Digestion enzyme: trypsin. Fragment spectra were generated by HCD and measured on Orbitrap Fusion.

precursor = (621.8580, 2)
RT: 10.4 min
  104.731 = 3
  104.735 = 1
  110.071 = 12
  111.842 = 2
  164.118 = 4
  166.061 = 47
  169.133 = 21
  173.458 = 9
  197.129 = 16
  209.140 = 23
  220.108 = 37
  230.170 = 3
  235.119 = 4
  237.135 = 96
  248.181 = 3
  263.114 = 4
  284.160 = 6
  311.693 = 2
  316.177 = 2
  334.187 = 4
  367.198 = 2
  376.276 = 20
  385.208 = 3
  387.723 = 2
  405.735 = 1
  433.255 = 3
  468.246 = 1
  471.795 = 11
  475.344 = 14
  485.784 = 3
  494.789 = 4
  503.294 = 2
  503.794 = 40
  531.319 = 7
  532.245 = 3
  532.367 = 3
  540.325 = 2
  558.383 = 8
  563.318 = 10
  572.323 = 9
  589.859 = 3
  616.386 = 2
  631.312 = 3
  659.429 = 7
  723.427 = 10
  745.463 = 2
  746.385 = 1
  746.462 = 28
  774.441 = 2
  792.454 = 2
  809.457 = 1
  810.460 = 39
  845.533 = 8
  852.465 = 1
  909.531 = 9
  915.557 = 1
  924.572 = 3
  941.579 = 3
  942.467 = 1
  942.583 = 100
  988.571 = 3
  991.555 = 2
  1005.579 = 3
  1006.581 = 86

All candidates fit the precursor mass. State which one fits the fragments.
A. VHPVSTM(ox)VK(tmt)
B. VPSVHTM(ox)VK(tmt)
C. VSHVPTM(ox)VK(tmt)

Answer: A

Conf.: near certain
Annotated peaks:
110.071 immonium H
169.133 internal PV-28
197.129 internal PV
209.140 a2
230.170 cleaved tag
235.119 internal HP
237.135 b2
284.160 internal PVS
316.177 b3-18
334.187 b3
376.276 y1
385.208 internal PVST
405.735 y5^2
433.255 b4
471.795 y7-64^2
475.344 y2
494.789 y7-18^2
503.794 y7^2
532.245 internal PVSTM(ox)
540.325 y8-64^2
558.383 y3-64
563.318 y8-18^2
572.323 y8^2
589.859 parent-64^2
631.312 internal PVSTM(ox)V
659.429 y4-64
723.427 y4
746.462 y5-64
792.454 y5-18
810.460 y5
845.533 y6-64
909.531 y6
942.583 y7-64
988.571 y7-18
1006.581 y7